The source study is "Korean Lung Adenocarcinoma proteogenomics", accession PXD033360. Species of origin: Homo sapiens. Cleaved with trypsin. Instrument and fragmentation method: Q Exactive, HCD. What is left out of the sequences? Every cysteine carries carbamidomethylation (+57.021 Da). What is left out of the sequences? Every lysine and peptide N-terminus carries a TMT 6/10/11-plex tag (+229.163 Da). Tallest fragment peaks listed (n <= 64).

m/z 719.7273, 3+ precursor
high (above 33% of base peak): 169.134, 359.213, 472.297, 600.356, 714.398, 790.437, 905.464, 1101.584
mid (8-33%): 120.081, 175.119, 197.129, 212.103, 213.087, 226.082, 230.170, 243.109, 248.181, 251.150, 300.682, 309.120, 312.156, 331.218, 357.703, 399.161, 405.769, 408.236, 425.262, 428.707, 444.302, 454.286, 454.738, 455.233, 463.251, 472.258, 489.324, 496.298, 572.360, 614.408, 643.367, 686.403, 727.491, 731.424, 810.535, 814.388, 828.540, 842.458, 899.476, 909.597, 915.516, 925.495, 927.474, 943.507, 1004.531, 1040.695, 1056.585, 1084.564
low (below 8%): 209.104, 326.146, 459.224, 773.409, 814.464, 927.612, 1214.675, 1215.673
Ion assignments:
y1+ +R	175.119
y3+ +HL	425.262
y4+ +A	496.298
y5+ +F	643.367
y6+ +F	790.437
y7+ +D	905.464
y8+ +V	1004.531
y9+ +P	1101.584
y10+ +L	1214.675
b1+ +E	359.213
b2+ +I	472.297
b3+ +Q	600.356
b4+ +N	714.398
b5+ +Q	842.458
b6+ +T	943.507
b7+ +L	1056.585
y3-NH3+	408.236
y6-NH3+	773.409
y9-NH3+	1084.564
b2-H2O+	454.286
b6-H2O+	925.495
a1+	331.218
a2+	444.302
a3+	572.360
a4+	686.403
a5+	814.464
a6+	915.516
internal-PV-CO	169.134
internal-PV	197.129
internal-AH	209.104
internal-QN	243.109
internal-HL	251.150
internal-PVD	312.156
internal-PVDF	459.224
imm F	120.081
intact tag	230.170
y10+ isotope	1215.673
Rank 1: EIQNQTLPVDFFAHLR
Probability: 99%
Modifications: only the fixed ones; Theoretical neutral mass: 2156.1581 Da; Precursor error: +0.9 ppm; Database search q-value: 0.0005; From protein: Methionine synthase reductase (MTRR, Q9UBK8); Observed mass: 2156.160 Da